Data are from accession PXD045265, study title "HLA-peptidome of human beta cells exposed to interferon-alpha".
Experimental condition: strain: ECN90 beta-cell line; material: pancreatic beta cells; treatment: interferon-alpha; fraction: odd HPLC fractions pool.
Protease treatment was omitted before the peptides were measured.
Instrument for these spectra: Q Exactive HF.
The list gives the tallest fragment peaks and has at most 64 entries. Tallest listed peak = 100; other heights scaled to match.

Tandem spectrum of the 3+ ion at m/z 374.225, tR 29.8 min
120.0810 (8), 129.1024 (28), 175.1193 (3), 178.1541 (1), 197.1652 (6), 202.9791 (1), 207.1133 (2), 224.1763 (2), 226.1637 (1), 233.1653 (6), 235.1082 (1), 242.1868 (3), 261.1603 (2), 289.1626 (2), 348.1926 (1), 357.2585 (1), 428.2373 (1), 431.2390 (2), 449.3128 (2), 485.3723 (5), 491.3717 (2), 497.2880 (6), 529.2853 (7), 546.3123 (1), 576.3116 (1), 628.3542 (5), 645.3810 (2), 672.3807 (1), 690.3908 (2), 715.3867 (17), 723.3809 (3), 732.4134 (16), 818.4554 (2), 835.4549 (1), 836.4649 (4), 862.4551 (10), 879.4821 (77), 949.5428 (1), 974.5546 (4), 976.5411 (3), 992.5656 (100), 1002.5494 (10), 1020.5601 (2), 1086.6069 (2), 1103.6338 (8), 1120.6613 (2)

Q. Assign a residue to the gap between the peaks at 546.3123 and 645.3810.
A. Gap: 99.0687 | Match: valine (V) | Residue mass: 99.0684

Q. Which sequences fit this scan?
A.
1. KLFSVTRNR (99%)

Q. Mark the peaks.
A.
120.0810 immonium F
175.1193 y1
207.1133 internal FS-CO
224.1763 b2-H2O
233.1653 internal LF-CO
235.1082 internal FS
242.1868 b2
261.1603 internal LF
289.1626 y2
348.1926 internal LFS
428.2373 y3-NH3
431.2390 y7-H2O^2+
529.2853 y4-NH3
546.3123 y4
628.3542 y5-NH3
645.3810 y5
715.3867 y6-NH3
732.4134 y6
862.4551 y7-NH3
879.4821 y7
974.5546 y8-H2O
992.5656 y8
1120.6613 prec

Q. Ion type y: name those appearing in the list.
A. y1, y2, y4, y5, y6, y7 and y8.

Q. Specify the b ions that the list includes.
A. b2.

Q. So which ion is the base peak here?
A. The ion observed at m/z 992.5656 is y8. It represents the last 8 residues (LFSVTRNR), charge 1+.